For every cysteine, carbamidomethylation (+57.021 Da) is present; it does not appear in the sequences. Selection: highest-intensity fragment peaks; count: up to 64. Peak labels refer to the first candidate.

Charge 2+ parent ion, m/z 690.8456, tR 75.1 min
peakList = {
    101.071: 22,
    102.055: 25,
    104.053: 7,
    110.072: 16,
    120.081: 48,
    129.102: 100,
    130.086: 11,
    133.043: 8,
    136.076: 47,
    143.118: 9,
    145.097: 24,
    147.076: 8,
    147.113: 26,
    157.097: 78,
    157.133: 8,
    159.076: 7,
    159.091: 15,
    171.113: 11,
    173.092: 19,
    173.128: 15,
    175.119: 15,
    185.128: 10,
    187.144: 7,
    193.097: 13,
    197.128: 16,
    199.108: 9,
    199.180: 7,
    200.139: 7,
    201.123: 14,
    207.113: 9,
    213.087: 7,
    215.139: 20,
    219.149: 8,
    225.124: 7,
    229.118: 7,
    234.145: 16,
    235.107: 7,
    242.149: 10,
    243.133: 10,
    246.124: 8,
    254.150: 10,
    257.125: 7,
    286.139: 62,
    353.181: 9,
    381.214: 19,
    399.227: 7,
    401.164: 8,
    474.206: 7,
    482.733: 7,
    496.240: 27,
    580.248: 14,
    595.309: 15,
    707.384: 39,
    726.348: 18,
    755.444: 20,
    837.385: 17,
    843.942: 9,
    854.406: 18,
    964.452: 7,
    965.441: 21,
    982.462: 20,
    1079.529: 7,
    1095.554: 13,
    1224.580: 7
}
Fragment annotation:
101.071: Imm-Q
102.055: Imm-E
104.053: Imm-M
120.081: Imm-F
129.102: a2
130.086: y1-NH3
147.113: y1
157.097: b2
201.123: int VE-CO
207.113: int FS-CO
215.139: int EI-CO
225.124: int EI-H2O
229.118: int VE
234.145: y2
235.107: int FS
242.149: int IQ
243.133: int EI
257.125: int QQ
286.139: b3
381.214: y3
399.227: b4
482.733: y8-H2O++
496.240: y4
595.309: y5
726.348: y6
837.385: y7-NH3
854.406: y7
964.452: y8-H2O
965.441: y8-NH3
982.462: y8
1095.554: y9
Hits:
1. GVEIQQMVDFSK (prob. 99%)
Chemical formula: C60H97N15O20S
Calculated monoisotopic mass: 1379.6755 Da
Mass error: +0.8 ppm
Matched intensity: 62%
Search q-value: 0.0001
Protein: Acetyl-CoA synthetase (GL50803_0013608, A0A644F3U0)
Residues: 578-589
Precursor neutral mass: 1379.677 Da
Order not shown by the fragments: G1-V2

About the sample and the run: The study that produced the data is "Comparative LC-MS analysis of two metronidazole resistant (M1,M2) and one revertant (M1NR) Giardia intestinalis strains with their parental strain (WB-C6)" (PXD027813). The analysed material came from Giardia lamblia ATCC 50803. Experimental condition: material: trophozoite cells; medium: TYI-S-33; strain: WB-C6; genotype: parental, metronidazole sensitive. Proteins were subjected to digestion with trypsin. How were the spectra acquired? On Q Exactive Plus, using HCD.